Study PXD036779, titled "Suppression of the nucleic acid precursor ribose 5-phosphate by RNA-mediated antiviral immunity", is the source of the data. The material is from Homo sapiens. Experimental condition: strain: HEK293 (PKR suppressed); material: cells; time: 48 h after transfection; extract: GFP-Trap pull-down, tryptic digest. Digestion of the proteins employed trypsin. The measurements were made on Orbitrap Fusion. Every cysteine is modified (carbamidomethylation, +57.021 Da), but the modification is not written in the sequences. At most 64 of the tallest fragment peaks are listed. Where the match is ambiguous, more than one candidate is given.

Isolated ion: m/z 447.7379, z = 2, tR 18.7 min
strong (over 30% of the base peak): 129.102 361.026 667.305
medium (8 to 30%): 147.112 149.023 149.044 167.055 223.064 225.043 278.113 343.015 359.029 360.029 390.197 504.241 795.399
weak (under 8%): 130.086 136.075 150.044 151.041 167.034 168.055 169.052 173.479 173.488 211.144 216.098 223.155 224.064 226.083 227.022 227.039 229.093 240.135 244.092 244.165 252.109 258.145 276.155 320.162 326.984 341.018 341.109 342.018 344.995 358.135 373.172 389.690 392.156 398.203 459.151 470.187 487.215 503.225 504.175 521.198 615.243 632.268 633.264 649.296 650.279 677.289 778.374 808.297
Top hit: VKYNNEK
Est. probability: 0.99
PTMs: none; Monoisotopic mass: 893.4607 Da; Mass error: +0.6 ppm; Backbone bonds with an ion: 6 of 6; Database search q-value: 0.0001; Source protein: Interferon-induced, double-stranded RNA-activated protein kinase (EIF2AK2, P19525); Protein's organism: Homo sapiens; Observed mass: 893.461 Da
Peak identities: [(129.102, "y1-H2O"), (667.305, "y5"), (504.241, "y4"), (390.197, "y3"), (795.399, "y6"), (147.112, "y1"), (487.215, "y4-NH3"), (389.690, "y6-NH3++"), (398.203, "y6++"), (650.279, "y5-NH3"), (373.172, "y3-NH3"), (136.075, "imm. Y"), (258.145, "y2-H2O"), (521.198, "internal-YNNE"), (392.156, "internal-YNN"), (276.155, "y2"), (130.086, "y1-NH3"), (649.296, "y5-H2O"), (358.135, "internal-NNE"), (778.374, "y6-NH3"), (211.144, "b2-NH3")]